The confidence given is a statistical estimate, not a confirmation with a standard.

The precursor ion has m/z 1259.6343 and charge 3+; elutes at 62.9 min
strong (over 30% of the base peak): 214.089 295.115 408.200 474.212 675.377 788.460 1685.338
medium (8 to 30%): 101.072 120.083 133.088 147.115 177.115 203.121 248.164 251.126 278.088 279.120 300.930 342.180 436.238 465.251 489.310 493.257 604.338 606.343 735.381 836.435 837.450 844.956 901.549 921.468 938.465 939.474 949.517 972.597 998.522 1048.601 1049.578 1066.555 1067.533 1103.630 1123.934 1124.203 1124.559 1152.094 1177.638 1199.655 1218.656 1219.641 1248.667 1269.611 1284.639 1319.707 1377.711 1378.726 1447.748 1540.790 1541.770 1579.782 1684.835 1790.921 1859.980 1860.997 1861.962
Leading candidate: FM(+15.99)LPN(+0.98)AEYLIHQPMGGAVGGTQQTDMAIIADQLTK, low or FM(+15.99)LPNAEYLIHQPMGGAVGGTQQTDMAIIADQLTK picked at isotope +1, very low
Measured neutral mass: 3775.881 Da
What each peak is (top candidate):
m/z 101.072: immonium Q
m/z 120.083: immonium F
m/z 147.115: y1+
m/z 248.164: y2+
m/z 295.115: b2+
m/z 408.200: b3+
m/z 489.310: y4+
m/z 604.338: y5+
m/z 675.377: y6+
m/z 788.460: y7+
m/z 901.549: y8+
m/z 1103.630: y10+
m/z 1152.094: y23++
m/z 1218.656: y11+
m/z 1284.639: y25++
m/z 1319.707: y12+
m/z 1685.338: y32++
m/z 1790.921: y17+

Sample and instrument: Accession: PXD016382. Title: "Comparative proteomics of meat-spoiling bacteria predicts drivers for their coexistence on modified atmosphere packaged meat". Experimental condition: material: bacterial cells; medium: meat simulation medium; time: exponential growth phase. Proteolysis was carried out with trypsin. Instrument used: Q Exactive HF-X. Fragmentation used: HCD.